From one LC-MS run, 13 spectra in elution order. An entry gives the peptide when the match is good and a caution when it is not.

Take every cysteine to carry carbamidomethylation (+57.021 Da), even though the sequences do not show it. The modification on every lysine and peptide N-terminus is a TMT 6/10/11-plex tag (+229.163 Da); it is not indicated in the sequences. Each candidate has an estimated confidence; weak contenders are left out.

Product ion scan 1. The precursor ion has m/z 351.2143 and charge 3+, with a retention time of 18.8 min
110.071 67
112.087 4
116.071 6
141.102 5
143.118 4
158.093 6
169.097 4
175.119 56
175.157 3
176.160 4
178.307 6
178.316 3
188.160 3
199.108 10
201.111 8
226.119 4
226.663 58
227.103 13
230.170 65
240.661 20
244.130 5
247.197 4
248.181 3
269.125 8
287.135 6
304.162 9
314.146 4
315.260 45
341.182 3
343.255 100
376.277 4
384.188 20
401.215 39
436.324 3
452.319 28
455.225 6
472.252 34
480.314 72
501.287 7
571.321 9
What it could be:
* LHVAPER via the M+1 peak | near certain
Fragment annotation:
imm. H 110.071
imm. R-NH3 112.087
int(AP-CO) 141.102
y1-NH3+ 158.093
int(AP) 169.097
y1+ 175.119
int(PE-CO) 199.108
y3++ 201.111
int(PE) 227.103
cleaved tag 230.170
b2++ 240.661
y2-NH3+ 287.135
y2+ 304.162
a1+ 315.260
b1+ 343.255
y3-NH3+ 384.188
y3+ 401.215
a2+ 452.319
y4-NH3+ 455.225
y4+ 472.252
b2+ 480.314
y5+ 571.321

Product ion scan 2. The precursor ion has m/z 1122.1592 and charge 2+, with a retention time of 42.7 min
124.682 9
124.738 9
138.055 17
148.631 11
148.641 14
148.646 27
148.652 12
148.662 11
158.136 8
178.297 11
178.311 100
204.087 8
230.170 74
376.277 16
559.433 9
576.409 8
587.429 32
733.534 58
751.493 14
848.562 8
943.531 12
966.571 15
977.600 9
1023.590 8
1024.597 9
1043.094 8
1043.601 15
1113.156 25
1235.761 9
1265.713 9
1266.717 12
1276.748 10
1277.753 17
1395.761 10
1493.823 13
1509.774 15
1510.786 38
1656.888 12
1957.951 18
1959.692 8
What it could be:
* KYSEGLEEDKK via the M+1 peak | near certain
Fragment annotation:
cleaved tag 230.170
y1+ 376.277
a1+ 559.433
b1+ 587.429
y2+ 733.534
y3+ 848.562
b4+ 966.571
y4+ 977.600
b5+ 1023.590
b5+ isotope 1024.597
prec-NH3++ 1113.156
b7+ 1265.713
b7+ isotope 1266.717
y7+ 1276.748
y7+ isotope 1277.753
b9+ 1509.774
b9+ isotope 1510.786

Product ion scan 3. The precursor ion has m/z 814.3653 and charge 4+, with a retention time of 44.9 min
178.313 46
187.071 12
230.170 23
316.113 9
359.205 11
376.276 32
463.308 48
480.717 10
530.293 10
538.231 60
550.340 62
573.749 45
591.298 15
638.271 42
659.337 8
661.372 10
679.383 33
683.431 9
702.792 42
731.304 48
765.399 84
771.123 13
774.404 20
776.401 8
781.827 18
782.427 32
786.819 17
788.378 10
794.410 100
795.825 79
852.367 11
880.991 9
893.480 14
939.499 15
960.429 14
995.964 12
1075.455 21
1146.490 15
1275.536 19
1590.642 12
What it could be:
* YHEEGDDAEEGEIAGGEGDGNVDESSK via the M+1 peak | near certain
Fragment annotation:
int(EG) 187.071
cleaved tag 230.170
int(EEG) 316.113
y1+ 376.276
y2+ 463.308
b6++ 480.717
b2+ 530.293
b7++ 538.231
y3+ 550.340
b8++ 573.749
b9++ 638.271
b3+ 659.337
y4-H2O+ 661.372
y4+ 679.383
b10++ 702.792
b11++ 731.304
y5-H2O+ 776.401
b12-H2O++ 786.819
b4+ 788.378
y5+ 794.410
b12++ 795.825
b13++ 852.367
y6+ 893.480
b6+ 960.429
b7+ 1075.455
b8+ 1146.490
b9+ 1275.536
b12+ 1590.642

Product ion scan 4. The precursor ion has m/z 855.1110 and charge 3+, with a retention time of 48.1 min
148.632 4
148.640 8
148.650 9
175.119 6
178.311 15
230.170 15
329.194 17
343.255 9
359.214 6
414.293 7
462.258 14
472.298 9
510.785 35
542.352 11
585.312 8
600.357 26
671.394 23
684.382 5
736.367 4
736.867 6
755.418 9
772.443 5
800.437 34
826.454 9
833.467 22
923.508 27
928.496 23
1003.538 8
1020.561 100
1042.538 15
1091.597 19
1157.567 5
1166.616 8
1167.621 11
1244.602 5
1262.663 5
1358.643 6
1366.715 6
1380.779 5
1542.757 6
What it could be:
* ELQAEQNN(deam)SNLAPPAAVATHTR via the M+1 peak | very likely
Fragment annotation:
y1+ 175.119
cleaved tag 230.170
b1+ 359.214
y9++ 462.258
b2+ 472.298
y10++ 510.785
y5+ 585.312
b3+ 600.357
b4+ 671.394
y6+ 684.382
y7+ 755.418
a5+ 772.443
b5+ 800.437
y8+ 826.454
y9+ 923.508
b6+ 928.496
y10-NH3+ 1003.538
y10+ 1020.561
b7+ 1042.538
y11+ 1091.597
b8+ 1157.567
b9+ 1244.602
b10+ 1358.643
b12+ 1542.757

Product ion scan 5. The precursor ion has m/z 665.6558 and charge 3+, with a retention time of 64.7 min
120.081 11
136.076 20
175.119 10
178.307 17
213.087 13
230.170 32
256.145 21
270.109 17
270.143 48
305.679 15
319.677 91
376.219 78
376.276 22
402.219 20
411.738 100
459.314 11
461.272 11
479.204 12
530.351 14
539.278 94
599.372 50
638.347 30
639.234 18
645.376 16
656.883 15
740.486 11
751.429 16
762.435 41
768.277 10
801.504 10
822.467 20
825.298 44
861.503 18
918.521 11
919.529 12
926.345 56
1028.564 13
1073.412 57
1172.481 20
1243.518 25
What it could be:
* GDHVLAVFTGECGSCR via the M+1 peak | near certain
Fragment annotation:
imm. F 120.081
y1+ 175.119
cleaved tag 230.170
b3++ 270.143
b4++ 319.677
b5++ 376.219
b2+ 402.219
b6++ 411.738
b7++ 461.272
y4+ 479.204
b3+ 539.278
b4+ 638.347
y5+ 639.234
b5+ 751.429
y6+ 768.277
b6+ 822.467
y7+ 825.298
y8+ 926.345
y9+ 1073.412
y10+ 1172.481
y11+ 1243.518

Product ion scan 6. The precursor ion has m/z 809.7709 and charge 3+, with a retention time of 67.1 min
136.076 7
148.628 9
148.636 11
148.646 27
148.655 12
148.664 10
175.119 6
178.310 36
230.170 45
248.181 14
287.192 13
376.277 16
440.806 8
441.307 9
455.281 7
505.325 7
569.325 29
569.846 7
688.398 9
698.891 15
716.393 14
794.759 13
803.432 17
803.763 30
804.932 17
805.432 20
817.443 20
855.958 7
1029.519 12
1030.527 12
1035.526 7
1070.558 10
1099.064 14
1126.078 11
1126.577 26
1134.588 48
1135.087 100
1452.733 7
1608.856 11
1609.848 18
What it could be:
* GPANFTPDEEEEFKK via the M+2 peak | near certain
Fragment annotation:
cleaved tag 230.170
b1+ 287.192
y1+ 376.277
y3++ 440.806
y3++ isotope 441.307
b3+ 455.281
y4++ 505.325
b4+ 569.325
y5++ 569.846
a5+ 688.398
y7++ 698.891
b5+ 716.393
prec-NH3+++ 803.432
prec-NH3+++ isotope 803.763
y9++ 804.932
y9++ isotope 805.432
b6+ 817.443
b8+ 1029.519
b8+ isotope 1030.527
y9+ 1608.856
y9+ isotope 1609.848

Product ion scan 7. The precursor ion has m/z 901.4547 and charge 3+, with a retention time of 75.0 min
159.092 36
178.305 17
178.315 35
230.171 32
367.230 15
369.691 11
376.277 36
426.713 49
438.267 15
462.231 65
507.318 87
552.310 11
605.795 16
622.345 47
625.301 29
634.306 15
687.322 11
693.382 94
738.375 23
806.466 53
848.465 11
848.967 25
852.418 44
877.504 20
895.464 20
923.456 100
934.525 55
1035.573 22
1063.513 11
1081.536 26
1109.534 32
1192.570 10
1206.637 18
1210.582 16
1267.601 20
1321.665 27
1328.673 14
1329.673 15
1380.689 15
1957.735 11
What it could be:
* HANGENAWTGIDGNTGAIADMK via the M+1 peak | near certain
Fragment annotation:
imm. W 159.092
cleaved tag 230.171
b1+ 367.230
b5++ 369.691
y1+ 376.277
b6++ 426.713
b2+ 438.267
b7++ 462.231
y2+ 507.318
b3+ 552.310
b9++ 605.795
y3+ 622.345
b10-H2O++ 625.301
b10++ 634.306
y4+ 693.382
b5+ 738.375
y5+ 806.466
b6+ 852.418
y6+ 877.504
a7+ 895.464
b7+ 923.456
y7+ 934.525
y8+ 1035.573
a8+ 1081.536
b8+ 1109.534
b9-H2O+ 1192.570
y10+ 1206.637
b9+ 1210.582
b10+ 1267.601
y11+ 1321.665
b11+ 1380.689

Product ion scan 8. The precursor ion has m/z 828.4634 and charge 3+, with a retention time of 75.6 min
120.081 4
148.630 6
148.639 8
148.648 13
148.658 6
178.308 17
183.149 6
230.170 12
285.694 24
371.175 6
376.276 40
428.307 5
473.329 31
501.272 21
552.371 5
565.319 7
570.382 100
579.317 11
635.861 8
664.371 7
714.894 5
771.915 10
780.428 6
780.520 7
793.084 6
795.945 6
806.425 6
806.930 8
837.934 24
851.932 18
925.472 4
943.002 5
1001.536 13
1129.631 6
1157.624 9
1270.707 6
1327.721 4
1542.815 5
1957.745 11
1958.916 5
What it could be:
* RVSWQDGVLGTNCPIPPK via the M+1 peak | near certain
Fragment annotation:
cleaved tag 230.170
y3++ 285.694
int(CPI) 371.175
y1+ 376.276
y2+ 473.329
b6++ 501.272
y3-H2O+ 552.371
y3+ 570.382
b8++ 579.317
b9++ 635.861
b10++ 664.371
b11++ 714.894
b12++ 771.915
y5+ 780.520
b13++ 851.932
b6+ 1001.536
a8+ 1129.631
b8+ 1157.624
b9+ 1270.707
b10+ 1327.721
b12+ 1542.815

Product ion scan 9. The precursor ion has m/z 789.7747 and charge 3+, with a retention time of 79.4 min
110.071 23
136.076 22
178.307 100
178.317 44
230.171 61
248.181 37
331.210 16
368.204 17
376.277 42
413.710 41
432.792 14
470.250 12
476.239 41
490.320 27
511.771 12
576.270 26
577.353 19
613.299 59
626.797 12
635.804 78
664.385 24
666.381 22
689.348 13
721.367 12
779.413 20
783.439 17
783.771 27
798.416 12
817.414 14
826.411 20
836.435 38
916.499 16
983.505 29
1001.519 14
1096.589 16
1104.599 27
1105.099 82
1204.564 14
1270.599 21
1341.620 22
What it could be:
* GCELQNLSLEEMKK via the M+1 peak | likely
Fragment annotation:
cleaved tag 230.171
y1+ 376.277
y3++ 432.792
b3+ 576.270
b4+ 689.348
prec-H2O+++ 783.439
prec-NH3+++ 783.771
b5+ 817.414

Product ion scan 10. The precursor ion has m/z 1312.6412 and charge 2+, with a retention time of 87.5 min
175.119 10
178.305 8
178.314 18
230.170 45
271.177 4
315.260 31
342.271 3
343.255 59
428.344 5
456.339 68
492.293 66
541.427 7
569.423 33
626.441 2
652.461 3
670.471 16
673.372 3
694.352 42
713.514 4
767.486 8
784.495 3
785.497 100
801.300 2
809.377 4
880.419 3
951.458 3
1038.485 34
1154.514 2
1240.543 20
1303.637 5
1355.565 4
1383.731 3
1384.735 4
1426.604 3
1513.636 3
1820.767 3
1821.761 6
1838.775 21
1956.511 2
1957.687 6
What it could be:
* ILITDPNNSADSDSAADSDGFLR via the M+1 peak | near certain
Fragment annotation:
y1+ 175.119
cleaved tag 230.170
y2-NH3+ 271.177
a1+ 315.260
b1+ 343.255
a2+ 428.344
b2+ 456.339
y4+ 492.293
a3+ 541.427
b3+ 569.423
b4-H2O+ 652.461
b4+ 670.471
y6+ 694.352
b5-H2O+ 767.486
b5+ 785.497
y7+ 809.377
y8+ 880.419
y9+ 951.458
y10+ 1038.485
y12+ 1240.543
y13+ 1355.565
b11+ 1383.731
b11+ isotope 1384.735
y14+ 1426.604
y15+ 1513.636
y18-H2O+ 1820.767
y18-NH3+ 1821.761
y18+ 1838.775

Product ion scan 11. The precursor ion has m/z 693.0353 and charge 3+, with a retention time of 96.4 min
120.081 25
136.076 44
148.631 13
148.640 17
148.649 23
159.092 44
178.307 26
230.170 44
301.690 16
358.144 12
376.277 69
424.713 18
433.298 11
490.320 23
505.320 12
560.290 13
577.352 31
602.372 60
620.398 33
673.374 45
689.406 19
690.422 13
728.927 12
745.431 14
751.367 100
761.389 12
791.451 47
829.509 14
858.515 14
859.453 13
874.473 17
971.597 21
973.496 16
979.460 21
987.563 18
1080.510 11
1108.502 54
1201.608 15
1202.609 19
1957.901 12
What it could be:
* GGDTIWGGLDWSPEK via the M+1 peak | near certain
Fragment annotation:
imm. W 159.092
cleaved tag 230.170
y3++ 301.690
y1+ 376.277
y2+ 505.320
b4+ 560.290
y3+ 602.372
b5+ 673.374
y4+ 689.406
b6+ 859.453
b8+ 973.496
b10+ 1201.608
b10+ isotope 1202.609

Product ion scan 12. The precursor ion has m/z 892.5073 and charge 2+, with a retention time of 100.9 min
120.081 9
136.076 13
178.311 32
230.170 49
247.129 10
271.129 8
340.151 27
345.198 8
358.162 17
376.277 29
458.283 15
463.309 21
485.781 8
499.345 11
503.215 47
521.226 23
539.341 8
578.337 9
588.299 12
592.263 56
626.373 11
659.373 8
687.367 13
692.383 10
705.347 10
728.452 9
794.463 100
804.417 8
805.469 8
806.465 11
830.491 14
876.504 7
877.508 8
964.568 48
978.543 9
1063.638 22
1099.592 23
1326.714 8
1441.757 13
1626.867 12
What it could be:
* LDSFLATIDDSK via the M+1 peak | very likely
Fragment annotation:
imm. F 120.081
cleaved tag 230.170
y1+ 376.277
b2+ 458.283
y2+ 463.309
y3+ 578.337
b4+ 692.383
b5+ 805.469
b5+ isotope 806.465
b6+ 876.504
b6+ isotope 877.508
y7+ 978.543

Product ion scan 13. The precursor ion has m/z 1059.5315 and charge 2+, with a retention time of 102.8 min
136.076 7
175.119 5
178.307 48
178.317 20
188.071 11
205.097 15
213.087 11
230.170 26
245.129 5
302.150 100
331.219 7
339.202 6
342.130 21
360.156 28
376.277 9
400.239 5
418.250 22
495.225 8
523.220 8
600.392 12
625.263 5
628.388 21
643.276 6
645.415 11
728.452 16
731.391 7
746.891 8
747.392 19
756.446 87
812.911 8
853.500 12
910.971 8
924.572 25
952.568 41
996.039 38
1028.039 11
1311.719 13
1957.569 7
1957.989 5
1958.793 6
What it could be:
* TSPLQPVPFDYPDEPW via the M+1 peak | near certain
Fragment annotation:
imm. Y 136.076
y1+ 205.097
int(PD) 213.087
cleaved tag 230.170
int(PF) 245.129
y2+ 302.150
b1+ 331.219
int(PLQ) 339.202
int(PDE) 342.130
int(PFD) 360.156
b2-H2O+ 400.239
b2+ 418.250
int(PFDY) 523.220
a4+ 600.392
y5-H2O+ 625.263
b4+ 628.388
y5+ 643.276
a5+ 728.452
b5+ 756.446
b6+ 853.500
a7+ 924.572
b7+ 952.568
b10+ 1311.719

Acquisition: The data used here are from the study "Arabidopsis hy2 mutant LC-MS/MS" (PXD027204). The biological material was derived from Arabidopsis thaliana. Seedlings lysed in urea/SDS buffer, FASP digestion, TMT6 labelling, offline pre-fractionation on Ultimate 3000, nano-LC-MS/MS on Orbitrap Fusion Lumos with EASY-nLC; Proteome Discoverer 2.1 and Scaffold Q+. Sample conditions: strain: Col-4; material: seedlings; genotype: wild type; medium: half-strength Murashige and Skoog, 1% sucrose, agar; fraction: 5. Protein digestion was performed with trypsin. The fragmentation method was HCD, and the measurements were made on Orbitrap Fusion Lumos.